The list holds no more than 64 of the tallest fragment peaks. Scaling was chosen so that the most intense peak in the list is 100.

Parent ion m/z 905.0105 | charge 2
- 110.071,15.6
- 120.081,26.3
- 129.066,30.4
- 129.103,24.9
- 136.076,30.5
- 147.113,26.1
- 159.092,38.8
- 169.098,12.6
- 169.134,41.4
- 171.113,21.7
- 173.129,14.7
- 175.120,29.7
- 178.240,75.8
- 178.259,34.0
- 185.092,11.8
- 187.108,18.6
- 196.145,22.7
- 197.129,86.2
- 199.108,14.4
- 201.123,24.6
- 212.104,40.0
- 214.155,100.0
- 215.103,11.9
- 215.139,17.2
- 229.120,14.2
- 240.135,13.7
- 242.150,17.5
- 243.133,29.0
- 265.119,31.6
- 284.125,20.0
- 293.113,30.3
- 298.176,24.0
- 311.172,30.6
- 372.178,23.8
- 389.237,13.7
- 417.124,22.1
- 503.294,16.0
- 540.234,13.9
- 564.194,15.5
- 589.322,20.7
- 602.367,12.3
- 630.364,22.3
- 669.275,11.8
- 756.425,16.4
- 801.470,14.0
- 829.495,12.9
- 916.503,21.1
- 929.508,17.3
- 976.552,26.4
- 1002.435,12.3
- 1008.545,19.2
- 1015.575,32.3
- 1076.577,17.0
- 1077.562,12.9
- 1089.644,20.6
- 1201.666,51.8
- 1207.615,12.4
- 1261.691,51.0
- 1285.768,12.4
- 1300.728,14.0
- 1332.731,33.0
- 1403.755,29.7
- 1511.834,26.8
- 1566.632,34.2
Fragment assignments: 129.103 y(1)-H2O; 147.113 y(1); 169.134 a(2); 197.129 b(2); 298.176 b(3); 311.172 internal-PNV; 372.178 internal-ELE; 389.237 y(3); 589.322 y(5); 756.425 y(14)++; 801.470 y(7); 916.503 y(8); 1008.545 b(10); 1015.575 y(9); 1201.666 y(11); 1300.728 y(12); 1403.755 b(14)-NH3; 1511.834 y(14)
Call: VPTPNVSVVDLVAELEK (90%)
Modifications: none
Formula: C81H137N19O27
Theoretical neutral mass: 1807.9931 Da
Mass error: +7.4 ppm
Share of listed intensity explained: 31%
Cleavages seen: 10 of 16
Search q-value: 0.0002
Order taken from the database: V1-P2, P4-N5, S7-V8, L11-V12, A13-E14, L15-E16

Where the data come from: Sample species: Moorella thermoacetica ATCC 39073. Sample conditions: strain: ATCC 39073. Proteolysis was carried out with trypsin. The instrument in this experiment was Orbitrap Fusion Lumos; ions were fragmented by HCD.